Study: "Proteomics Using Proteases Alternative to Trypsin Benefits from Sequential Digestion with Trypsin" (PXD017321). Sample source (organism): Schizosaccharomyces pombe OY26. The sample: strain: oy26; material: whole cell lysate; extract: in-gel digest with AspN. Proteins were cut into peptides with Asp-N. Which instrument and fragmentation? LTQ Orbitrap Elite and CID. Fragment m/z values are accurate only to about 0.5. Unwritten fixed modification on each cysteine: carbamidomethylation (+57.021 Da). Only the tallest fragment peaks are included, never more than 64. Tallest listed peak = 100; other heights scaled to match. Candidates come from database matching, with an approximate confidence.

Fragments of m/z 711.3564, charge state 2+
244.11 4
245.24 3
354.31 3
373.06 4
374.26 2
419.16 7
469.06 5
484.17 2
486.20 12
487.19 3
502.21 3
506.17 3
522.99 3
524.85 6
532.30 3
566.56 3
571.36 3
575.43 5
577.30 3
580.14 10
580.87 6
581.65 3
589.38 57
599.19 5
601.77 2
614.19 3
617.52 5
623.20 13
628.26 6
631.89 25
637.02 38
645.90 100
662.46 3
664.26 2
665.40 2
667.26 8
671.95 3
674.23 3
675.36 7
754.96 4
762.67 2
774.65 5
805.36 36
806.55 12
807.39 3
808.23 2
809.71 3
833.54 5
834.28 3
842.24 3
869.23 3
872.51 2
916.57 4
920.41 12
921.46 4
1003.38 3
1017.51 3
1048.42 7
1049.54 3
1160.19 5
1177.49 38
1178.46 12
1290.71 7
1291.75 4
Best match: DFRSWLDQELI
Probability: 99%
Modifications: none | Theoretical neutral mass: 1420.6987 Da | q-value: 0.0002 | Protein: Glutamate synthase [NADH] (glt1, Q9C102) | Protein positions: 488-498 | Taxon: Schizosaccharomyces pombe
Labelled peaks:
419.16,b3
484.17,y4-H2O
502.21,y4
506.17,b4
580.14,y9++ or b9-H2O++
589.38,b9++
599.19,y5-H2O
637.02,b10-H2O++
645.90,b10++
664.26,a5
674.23,b5-H2O
805.36,b6
806.55,b6 M+1
916.57,y7
920.41,b7
921.46,b7 M+1
1048.42,b8
1049.54,b8 M+1
1177.49,b9
1178.46,b9 M+1
1290.71,b10
1291.75,b10 M+1